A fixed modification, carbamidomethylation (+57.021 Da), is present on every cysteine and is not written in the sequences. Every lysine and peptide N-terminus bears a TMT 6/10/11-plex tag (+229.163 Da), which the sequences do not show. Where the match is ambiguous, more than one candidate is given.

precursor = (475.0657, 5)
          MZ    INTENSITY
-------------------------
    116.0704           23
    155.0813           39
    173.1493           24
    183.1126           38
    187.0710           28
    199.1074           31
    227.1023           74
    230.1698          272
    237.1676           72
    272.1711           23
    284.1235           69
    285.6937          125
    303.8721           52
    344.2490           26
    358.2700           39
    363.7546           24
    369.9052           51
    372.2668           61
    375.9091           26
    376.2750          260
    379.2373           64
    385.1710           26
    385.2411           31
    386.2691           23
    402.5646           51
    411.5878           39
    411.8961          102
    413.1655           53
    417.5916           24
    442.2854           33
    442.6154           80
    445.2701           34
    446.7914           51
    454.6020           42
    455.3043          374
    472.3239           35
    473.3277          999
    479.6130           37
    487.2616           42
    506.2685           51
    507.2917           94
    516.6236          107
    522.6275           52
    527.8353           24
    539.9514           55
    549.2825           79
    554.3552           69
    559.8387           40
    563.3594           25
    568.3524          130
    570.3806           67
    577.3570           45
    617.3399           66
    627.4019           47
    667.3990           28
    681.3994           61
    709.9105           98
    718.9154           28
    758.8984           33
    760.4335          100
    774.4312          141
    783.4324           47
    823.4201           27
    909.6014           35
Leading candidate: RKPS(ph)PEPEGEVGPPK, very high, 99%
PTMs: phosphorylation on S4
Calculated mass: 2370.2917 Da
Error: +0.2 ppm
Bonds covered: 10 of 14
Source protein: Interferon regulatory factor 2-binding protein 2 (IRF2BP2, Q7Z5L9)
Measured neutral mass: 2370.292 Da
Residues the ladder does not order: P3-E6, P7-E8
Labelled peaks:
m/z 155.08: internal-GP
m/z 187.07: internal-EG
m/z 199.11: internal-PE-28
m/z 227.10: internal-PE
m/z 230.17: tag ion
m/z 237.17: y2^2+
m/z 284.12: internal-PEG
m/z 285.69: y3^2+
m/z 363.75: b2-17^2+
m/z 372.27: b2^2+
m/z 376.28: y1
m/z 386.27: b1
m/z 411.90: b6^3+
m/z 413.17: internal-EPEG
m/z 455.30: b4-98^2+
m/z 473.33: y2
m/z 487.26: b8^3+
m/z 506.27: b9^3+
m/z 549.28: b10^3+
m/z 568.35: b6-98^2+
m/z 570.38: y3
m/z 617.34: b6^2+
m/z 627.40: y4
m/z 681.40: b8-98^2+
m/z 709.91: b9-98^2+
m/z 758.90: b9^2+
m/z 774.43: b10-98^2+
m/z 823.42: b10^2+
m/z 909.60: b4-98

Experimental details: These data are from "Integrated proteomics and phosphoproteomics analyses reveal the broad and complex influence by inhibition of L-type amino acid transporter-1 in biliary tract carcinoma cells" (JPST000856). Sampled organism(s): Homo sapiens. Sample details: strain: HuCCT1; material: biliary tract cancer cells; extract: IMAC phosphopeptide enrichment. Protein cleavage by trypsin. Acquisition instrument: Q Exactive.